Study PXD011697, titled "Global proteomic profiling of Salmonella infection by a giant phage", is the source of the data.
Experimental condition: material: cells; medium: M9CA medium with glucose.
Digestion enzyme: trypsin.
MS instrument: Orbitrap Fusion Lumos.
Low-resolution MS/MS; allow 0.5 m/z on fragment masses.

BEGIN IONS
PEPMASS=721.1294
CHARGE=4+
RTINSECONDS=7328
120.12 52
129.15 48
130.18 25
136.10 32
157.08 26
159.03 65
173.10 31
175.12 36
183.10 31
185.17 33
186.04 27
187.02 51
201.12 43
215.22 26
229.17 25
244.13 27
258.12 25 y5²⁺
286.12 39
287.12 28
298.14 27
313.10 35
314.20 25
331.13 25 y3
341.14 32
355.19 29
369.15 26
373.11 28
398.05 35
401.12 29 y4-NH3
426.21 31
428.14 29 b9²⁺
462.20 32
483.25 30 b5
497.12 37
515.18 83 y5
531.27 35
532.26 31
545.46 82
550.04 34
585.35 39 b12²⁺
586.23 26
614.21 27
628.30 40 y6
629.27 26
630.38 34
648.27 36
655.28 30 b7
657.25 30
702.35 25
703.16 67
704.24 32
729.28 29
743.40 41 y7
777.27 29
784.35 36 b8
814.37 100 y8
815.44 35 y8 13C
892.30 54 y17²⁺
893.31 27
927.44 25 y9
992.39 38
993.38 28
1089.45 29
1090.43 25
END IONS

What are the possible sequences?
TGKPVTAEAENAADWVLNSLADLPSAIK (confidence 99%)

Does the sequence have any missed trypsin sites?
The peptide contains none.

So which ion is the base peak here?
The ion y8 gives the peak at m/z 814.37; it corresponds to the last 8 residues (ADLPSAIK), charge 1+.